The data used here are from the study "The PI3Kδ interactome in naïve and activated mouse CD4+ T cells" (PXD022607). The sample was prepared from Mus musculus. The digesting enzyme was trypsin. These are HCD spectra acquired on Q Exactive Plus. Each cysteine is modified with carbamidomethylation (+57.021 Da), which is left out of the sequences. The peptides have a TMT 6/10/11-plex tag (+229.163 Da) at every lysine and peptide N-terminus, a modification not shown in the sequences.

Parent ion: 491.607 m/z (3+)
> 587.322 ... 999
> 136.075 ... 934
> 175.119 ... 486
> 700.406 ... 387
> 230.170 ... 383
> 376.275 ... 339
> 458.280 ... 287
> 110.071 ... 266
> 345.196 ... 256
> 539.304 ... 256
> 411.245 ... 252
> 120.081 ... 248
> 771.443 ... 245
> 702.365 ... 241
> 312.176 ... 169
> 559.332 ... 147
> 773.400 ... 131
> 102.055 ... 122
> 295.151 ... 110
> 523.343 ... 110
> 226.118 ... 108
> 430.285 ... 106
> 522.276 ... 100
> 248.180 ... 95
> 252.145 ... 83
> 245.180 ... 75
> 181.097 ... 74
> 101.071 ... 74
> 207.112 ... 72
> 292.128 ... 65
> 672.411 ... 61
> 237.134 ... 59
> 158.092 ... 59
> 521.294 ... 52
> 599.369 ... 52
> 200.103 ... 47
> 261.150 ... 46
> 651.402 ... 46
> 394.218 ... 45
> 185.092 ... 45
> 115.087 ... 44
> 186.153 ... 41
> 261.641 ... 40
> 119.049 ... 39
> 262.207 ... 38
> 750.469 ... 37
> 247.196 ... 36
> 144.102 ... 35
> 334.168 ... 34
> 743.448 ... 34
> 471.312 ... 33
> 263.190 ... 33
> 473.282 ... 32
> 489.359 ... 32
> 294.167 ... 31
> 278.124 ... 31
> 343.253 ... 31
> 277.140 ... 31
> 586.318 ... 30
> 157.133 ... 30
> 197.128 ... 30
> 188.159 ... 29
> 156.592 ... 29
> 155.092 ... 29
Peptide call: DLELAYQVHR
Certainty: very strong, 99%
Modified residues: only the fixed ones
Formula: C63[13C]4H106N17[15N]O19
Share of listed intensity explained: 75%
Bonds covered: 9 of 9
From protein: Small ribosomal subunit protein mS39 (Ptcd3, Q14C51)
Observed mass: 1471.799 Da
Fragment annotation:
175.119 → y1
312.176 → y2
156.592 → y2++
411.245 → y3
539.304 → y4
702.365 → y5
773.400 → y6
345.196 → b1
458.280 → b2
587.322 → b3
700.406 → b4
771.443 → b5
158.092 → y1-NH3
294.167 → y2-H2O
295.151 → y2-NH3
394.218 → y3-NH3
521.294 → y4-H2O
522.276 → y4-NH3
261.641 → y4-NH3++
430.285 → a2
559.332 → a3
672.411 → a4
743.448 → a5
237.134 → internal VH
292.128 → internal YQ
101.071 → imm(Q)
102.055 → imm(E)
110.071 → imm(H)
136.075 → imm(Y)
230.170 → intact tag